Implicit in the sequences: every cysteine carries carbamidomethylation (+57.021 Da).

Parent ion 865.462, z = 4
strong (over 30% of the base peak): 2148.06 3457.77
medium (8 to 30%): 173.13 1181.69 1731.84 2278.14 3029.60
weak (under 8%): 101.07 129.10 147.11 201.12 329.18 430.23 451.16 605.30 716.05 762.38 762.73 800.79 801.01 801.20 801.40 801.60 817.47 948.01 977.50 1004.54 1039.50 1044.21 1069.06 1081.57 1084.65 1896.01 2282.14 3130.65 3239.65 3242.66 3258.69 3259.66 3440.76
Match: SIQTPQSHGTLTAELWDNKVAPPAVLNDISKK (90%)
Modified residues: none
Formula: C153H248N42O49
Matched intensity: 28%
Taxon: Homo sapiens
Order not shown by the fragments: S1-I2, P5-L15, W16-A21, P23-V25, L26-K31
Identified fragments: immonium Q 101.07 | y1-H2O 129.10 | y1 147.11 | a2 173.13 | b2 201.12 | b3 329.18 | b4 430.23 | y7 817.47 | y17(2+) 948.01 | y29(3+) 1044.21 | y10 1084.65 | y11 1181.69 | b21 2278.14 | y28 3029.60 | y29 3130.65 | y30 3258.69

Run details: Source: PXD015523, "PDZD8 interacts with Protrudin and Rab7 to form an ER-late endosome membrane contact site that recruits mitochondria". The biological material was derived from Homo sapiens. The sample: strain: HCT116; material: cells; treatment: DSP crosslinking; extract: immunoprecipitation, on-bead tryptic digest. The protease used was trypsin. Spectra were acquired on Q Exactive Plus. Fragment peaks have been charge-reduced to 1+ wherever their charge could be determined.